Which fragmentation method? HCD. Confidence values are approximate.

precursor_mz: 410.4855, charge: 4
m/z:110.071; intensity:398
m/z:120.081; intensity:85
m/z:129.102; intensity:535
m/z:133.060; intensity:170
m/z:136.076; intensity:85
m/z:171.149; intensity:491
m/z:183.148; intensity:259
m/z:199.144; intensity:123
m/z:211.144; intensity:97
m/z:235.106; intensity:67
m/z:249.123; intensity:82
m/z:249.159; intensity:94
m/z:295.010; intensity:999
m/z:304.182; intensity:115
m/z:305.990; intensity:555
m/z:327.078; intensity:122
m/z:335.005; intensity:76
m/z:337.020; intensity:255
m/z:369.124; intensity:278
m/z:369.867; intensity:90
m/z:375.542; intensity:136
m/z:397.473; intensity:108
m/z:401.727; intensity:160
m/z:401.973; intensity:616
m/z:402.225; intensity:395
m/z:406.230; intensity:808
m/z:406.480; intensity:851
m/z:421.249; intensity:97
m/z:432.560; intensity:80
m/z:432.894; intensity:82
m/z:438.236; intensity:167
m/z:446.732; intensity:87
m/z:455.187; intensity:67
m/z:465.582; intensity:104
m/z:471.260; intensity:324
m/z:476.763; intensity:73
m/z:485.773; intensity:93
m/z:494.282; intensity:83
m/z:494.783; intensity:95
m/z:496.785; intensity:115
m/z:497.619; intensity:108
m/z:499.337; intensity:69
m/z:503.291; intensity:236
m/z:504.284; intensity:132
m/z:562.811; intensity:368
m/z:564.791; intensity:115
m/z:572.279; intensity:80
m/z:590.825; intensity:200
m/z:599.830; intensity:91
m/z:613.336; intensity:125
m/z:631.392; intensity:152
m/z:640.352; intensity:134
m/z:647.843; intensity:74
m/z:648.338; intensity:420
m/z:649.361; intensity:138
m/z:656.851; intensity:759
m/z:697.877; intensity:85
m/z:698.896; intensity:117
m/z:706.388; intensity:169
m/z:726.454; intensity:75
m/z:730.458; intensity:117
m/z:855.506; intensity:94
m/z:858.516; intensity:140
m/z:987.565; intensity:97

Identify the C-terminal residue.
N, that is, asparagine.

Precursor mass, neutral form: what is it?
By the relation M = (m/z − 1.00728) × 4, M is 1637.913 Da.

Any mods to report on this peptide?
No, none to report.

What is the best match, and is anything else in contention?
KVVSTHEQVLRTKN (0.99)

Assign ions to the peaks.
110.071: imm(H) | 133.060: y1 | 211.144: b2-NH3 | 249.159: b5-H2O²⁺ | 375.542: y9³⁺ | 406.230: precursor-NH3⁴⁺ | 406.480: precursor-NH3⁴⁺ iso1 | 421.249: y7-NH3²⁺ | 438.236: y11³⁺ | 446.732: b8-NH3²⁺ | 455.187: int. STHE | 471.260: y12³⁺ | 485.773: y8-NH3²⁺ | 494.282: y8²⁺ | 494.783: y8²⁺ iso1 | 499.337: int. LRTK | 504.284: y13³⁺ | 562.811: y9²⁺ | 613.336: y10²⁺ | 631.392: y5 | 647.843: y11-H2O²⁺ | 648.338: y11-NH3²⁺ | 656.851: y11²⁺ | 697.877: y12-NH3²⁺ | 706.388: y12²⁺ | 730.458: y6 | 858.516: y7 | 987.565: y8